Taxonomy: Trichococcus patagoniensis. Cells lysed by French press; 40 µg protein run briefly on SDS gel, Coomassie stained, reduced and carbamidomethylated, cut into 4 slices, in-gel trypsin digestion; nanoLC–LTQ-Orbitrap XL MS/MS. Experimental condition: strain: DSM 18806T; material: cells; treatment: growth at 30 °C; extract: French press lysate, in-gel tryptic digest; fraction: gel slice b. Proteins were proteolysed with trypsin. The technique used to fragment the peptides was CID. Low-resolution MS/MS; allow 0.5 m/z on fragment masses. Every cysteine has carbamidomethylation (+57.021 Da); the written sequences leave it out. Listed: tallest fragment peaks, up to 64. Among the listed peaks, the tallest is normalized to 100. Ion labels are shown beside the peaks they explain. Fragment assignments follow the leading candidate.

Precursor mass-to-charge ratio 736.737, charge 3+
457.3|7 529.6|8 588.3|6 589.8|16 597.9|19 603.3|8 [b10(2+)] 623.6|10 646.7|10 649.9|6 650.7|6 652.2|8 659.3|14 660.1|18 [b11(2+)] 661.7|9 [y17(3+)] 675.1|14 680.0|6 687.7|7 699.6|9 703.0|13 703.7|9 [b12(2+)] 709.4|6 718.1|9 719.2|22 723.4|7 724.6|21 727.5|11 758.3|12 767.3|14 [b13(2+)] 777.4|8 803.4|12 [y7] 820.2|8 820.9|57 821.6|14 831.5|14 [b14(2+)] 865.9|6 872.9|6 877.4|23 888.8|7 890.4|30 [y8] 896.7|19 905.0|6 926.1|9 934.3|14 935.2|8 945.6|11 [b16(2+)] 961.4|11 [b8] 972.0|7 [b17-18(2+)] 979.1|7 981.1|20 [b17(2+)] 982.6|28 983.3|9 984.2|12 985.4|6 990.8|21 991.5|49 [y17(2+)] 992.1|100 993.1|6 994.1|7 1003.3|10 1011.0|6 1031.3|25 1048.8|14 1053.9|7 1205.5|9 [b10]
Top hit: ILSYIKENPFISQQDLATK, almost certain, 99%
Modified residues: none
Elemental formula: C101H162N24O31
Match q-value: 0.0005
Source protein: Sugar/nucleoside kinase (Ribokinase family) (C8U37_12531, A0A2T5IAV9)
Protein positions: 10-28
Observed mass: 2207.189 Da
Residues whose order the peaks leave open: S3-N8, P9-F10, D15-L16, T18-K19